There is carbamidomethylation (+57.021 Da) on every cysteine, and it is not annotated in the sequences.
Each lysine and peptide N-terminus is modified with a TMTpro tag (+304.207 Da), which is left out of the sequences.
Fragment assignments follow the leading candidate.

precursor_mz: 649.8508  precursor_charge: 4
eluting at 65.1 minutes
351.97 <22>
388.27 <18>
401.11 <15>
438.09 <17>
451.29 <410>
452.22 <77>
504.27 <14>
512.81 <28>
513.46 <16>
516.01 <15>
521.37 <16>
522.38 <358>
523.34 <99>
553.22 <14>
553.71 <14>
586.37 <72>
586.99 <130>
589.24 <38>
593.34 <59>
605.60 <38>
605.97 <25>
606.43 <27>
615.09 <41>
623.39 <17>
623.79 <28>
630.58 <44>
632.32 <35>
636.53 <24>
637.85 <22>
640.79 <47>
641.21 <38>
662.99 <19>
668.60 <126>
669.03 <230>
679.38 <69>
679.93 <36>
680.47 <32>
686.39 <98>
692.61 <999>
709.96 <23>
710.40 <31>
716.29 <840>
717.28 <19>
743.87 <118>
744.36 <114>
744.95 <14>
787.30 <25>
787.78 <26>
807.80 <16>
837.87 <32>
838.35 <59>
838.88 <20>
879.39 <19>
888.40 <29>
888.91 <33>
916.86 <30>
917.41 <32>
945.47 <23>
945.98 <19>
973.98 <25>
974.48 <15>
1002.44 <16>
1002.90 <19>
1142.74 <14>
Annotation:
y1 +K	451.29
y2 +A	522.38
y3 +A	593.34
y14^3+	669.03
b5^2+	586.37
b6^2+ +W	679.38
b7^2+ +E	743.87
b9^2+ +ST	837.87
b10^2+ +T	888.40
b11^2+ +G	916.86
b12^2+ +G	945.47
b13^2+ +G	973.98
y1 M+1	452.22
y2 M+1	523.34
Potential peptides:
1) GDDKFWESTTGGGGAAK	secure
Modifications: only the fixed ones
Molecular formula: C96[13C]21H181N23[15N]6O36
Calculated mass: 2595.3751 Da
Explained intensity: 32%
Backbone bonds with an ion: 12 of 16
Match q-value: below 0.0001
Species: Streptomyces formicae
Neutral mass: 2595.374 Da
Order not shown by the fragments: G1-D3, K4-F5, S8-T9

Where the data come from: Origin (species): Streptomyces formicae. Sample conditions: material: whole-cell biomass; medium: SFM agar; time: 5 days growth. The protease here was trypsin. Instrument: Orbitrap Eclipse; fragmentation: CID. Expect fragment mass errors of up to 0.5 m/z.